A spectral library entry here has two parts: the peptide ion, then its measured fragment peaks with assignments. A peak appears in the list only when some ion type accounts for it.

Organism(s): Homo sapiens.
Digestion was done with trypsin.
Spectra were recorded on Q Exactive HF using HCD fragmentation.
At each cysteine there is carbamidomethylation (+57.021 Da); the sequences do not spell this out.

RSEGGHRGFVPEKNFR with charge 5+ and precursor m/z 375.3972
693.372(307) = y5+,
564.330(273) = y4+,
542.278(395) = b10++,
533.275(196) = b10-H2O++,
500.934(138) = y13+++,
492.744(999) = b9++,
484.235(142) = b9-NH3++,
436.232(751) = y3+,
419.205(277) = b8++,
395.715(743) = y6++,
373.185(218) = b3+,
322.189(424) = y2+,
244.141(371) = b2+,
175.119(831) = y1+,
158.093(148) = y1-NH3+
Chance of being right: 0.99

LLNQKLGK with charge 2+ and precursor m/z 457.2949
687.417(320) = y6+,
484.288(72) = internal-LNQK,
445.314(62) = y4+,
400.751(129) = y7++,
356.190(43) = internal-LNQ,
344.210(79) = y6++,
317.218(68) = y3+,
243.109(78) = internal-NQ,
227.175(156) = b2+,
204.133(66) = y2+,
199.181(570) = a2+,
147.113(89) = y1+,
130.086(68) = y1-NH3+,
129.102(343) = y1-H2O+,
86.097(999) = immonium L/I,
84.082(209) = immonium K-NH3,
84.045(120) = immonium Q-NH3
Chance of being right: 0.99

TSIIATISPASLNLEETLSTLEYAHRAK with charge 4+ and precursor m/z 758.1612
1647.805(154) = y14+,
1389.721(161) = y12+,
1288.692(176) = y11+,
1175.621(523) = y10+,
1165.598(415) = y21++,
1157.092(213) = y21-NH3++,
1122.085(813) = y20++,
1113.571(273) = y20-NH3++,
1088.575(296) = y9+,
1073.554(279) = y19++,
1065.052(174) = y19-NH3++,
1038.039(701) = y18++,
1029.519(175) = y18-NH3++,
1024.559(146) = b11-H2O+,
994.521(341) = y17++,
988.537(171) = y8+ iso1,
987.527(161) = y8+,
937.982(987) = y16++,
929.477(172) = y16-NH3++,
880.966(595) = y15++,
874.448(354) = y7+,
824.422(999) = y14++,
815.419(253) = y14-H2O++,
777.402(174) = y21+++,
769.443(181) = b8-H2O+,
759.897(417) = y13++,
748.392(586) = y20+++,
745.408(341) = y6+,
695.376(298) = y12++,
682.416(255) = b7-H2O+,
644.846(152) = y11++,
582.350(166) = y5+,
569.330(485) = b6-H2O+,
511.311(277) = y4+,
486.294(137) = b5+,
468.281(271) = b5-H2O+,
415.253(196) = b4+,
374.251(219) = y3+,
373.209(240) = y6++,
302.171(401) = b3+,
284.160(877) = b3-H2O+,
256.128(409) = internal-SPA,
243.135(171) = internal-LE,
238.118(272) = internal-SPA-H2O,
228.134(303) = internal-LN,
215.140(162) = internal-TI
Chance of being right: 0.99

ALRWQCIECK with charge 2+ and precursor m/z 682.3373
1217.564(79) = b9+,
1189.565(65) = a9+,
1057.526(834) = b8+,
1029.530(244) = a8+,
1023.426(79) = y7+,
928.488(338) = b7+,
900.491(364) = a7+,
815.404(228) = b6+,
787.404(63) = a6+,
709.302(97) = y5+,
673.336(75) = precursor-H2O++,
655.369(163) = b5+,
436.185(103) = y3+,
418.176(212) = y3-H2O+,
408.203(114) = b6++,
341.226(138) = b3+,
307.143(999) = y2+,
290.118(83) = y2-NH3+,
289.134(160) = y2-H2O+,
157.133(111) = a2+,
147.113(334) = y1+,
133.043(217) = immonium C(cam),
130.086(143) = y1-NH3+,
129.103(494) = y1-H2O+,
102.056(181) = immonium E
Chance of being right: 0.99

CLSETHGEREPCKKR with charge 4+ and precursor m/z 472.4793
699.355(367) = y11++,
688.398(289) = y5+,
648.831(374) = y10++,
580.308(553) = y9++,
576.628(259) = y14+++ iso1,
576.291(219) = y14+++,
538.599(999) = y13+++,
468.482(266) = precursor-NH3++++ iso1,
468.228(228) = precursor-NH3++++,
466.572(477) = y11+++,
432.892(237) = y10+++,
344.704(171) = y5++,
303.215(172) = y2+,
246.127(944) = a2+,
217.082(251) = internal-SE,
175.119(203) = y1+,
133.044(194) = a1+
Chance of being right: 0.99

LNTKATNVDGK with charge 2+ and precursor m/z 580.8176
933.483(275) = y9+,
832.452(202) = y8+,
704.355(536) = y7+,
571.811(243) = precursor-H2O++,
524.273(251) = y10++,
319.159(247) = y3+,
228.134(391) = b2+,
204.134(569) = y2+,
186.124(165) = y2-H2O+,
129.102(999) = y1-H2O+,
86.097(482) = immonium L/I,
84.082(415) = immonium K-NH3
Chance of being right: 0.99